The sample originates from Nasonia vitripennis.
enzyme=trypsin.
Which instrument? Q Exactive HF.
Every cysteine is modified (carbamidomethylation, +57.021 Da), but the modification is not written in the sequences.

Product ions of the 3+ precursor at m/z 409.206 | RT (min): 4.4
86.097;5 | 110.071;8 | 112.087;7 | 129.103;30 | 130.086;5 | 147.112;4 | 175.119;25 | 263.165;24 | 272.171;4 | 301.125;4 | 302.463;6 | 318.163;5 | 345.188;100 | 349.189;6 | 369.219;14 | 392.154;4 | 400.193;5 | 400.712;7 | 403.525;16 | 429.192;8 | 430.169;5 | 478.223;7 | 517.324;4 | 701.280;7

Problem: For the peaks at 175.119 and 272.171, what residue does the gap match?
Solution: That is a gap of 97.052, so it matches proline (P) (residue mass 97.053).

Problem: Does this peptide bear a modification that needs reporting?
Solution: No modifications to list.

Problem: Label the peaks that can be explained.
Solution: 175.12 [y1] | 263.17 [y4^2] | 403.53 [parent-NH3^3] | 369.22 [y3] | 429.19 [b7^2] | 701.28 [b6] | 112.09 [immonium R-NH3] | 349.19 [y6^2] | 400.19 [b3] | 272.17 [y2]

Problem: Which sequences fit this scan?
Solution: NREEGDRPPR
Posterior probability: 0.99